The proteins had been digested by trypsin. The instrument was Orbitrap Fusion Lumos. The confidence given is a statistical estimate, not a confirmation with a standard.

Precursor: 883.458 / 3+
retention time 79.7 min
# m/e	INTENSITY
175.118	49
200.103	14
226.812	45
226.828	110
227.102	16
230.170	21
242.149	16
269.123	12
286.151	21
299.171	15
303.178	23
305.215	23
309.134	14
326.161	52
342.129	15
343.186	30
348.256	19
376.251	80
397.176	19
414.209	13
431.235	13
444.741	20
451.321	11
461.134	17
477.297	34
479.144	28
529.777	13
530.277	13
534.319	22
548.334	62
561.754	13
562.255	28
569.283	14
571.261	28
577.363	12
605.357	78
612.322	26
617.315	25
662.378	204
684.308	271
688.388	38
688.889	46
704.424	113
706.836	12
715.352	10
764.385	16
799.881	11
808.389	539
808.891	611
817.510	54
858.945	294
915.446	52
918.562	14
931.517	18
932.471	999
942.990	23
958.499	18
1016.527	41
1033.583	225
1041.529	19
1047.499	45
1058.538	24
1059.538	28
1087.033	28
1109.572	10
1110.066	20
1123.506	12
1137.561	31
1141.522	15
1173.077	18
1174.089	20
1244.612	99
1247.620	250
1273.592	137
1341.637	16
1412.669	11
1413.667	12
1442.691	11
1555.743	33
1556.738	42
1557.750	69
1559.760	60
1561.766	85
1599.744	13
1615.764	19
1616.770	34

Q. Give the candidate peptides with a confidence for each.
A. (+304.21)-ATGAVITDWRPEDPAFWQQR
ID confidence: 99%

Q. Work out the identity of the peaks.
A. 175.12 = y1, 227.10 = int. PE, 286.15 = y2-NH3, 303.18 = y2, 305.22 = tag ion, 342.13 = int. PED, 343.19 = int. WR, 348.26 = a1, 376.25 = b1, 414.21 = y3-NH3, 431.24 = y3, 477.30 = b2, 534.32 = b3, 569.28 = int. WRPE, 577.36 = a4, 605.36 = b4, 617.32 = y4, 688.39 = b10²⁺, 688.89 = b10²⁺ isotope, 704.42 = b5, 706.84 = y11-NH3²⁺, 715.35 = y11²⁺, 764.39 = y5, 799.88 = y12-NH3²⁺, 808.39 = y12²⁺, 808.89 = y12²⁺ isotope, 817.51 = b6, 858.95 = b13²⁺, 915.45 = y7-NH3, 918.56 = b7, 932.47 = y7, 942.99 = b15²⁺, 1016.53 = b16²⁺, 1033.58 = b8, 1047.50 = y8, 1109.57 = b17²⁺, 1110.07 = b17²⁺ isotope, 1273.59 = y10, 1412.67 = y11-NH3, 1413.67 = y11-NH3 isotope, 1615.76 = y12, 1616.77 = y12 isotope

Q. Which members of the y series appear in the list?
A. y1, y2, y3, y4, y5, y7, y8, y10, y11 and y12.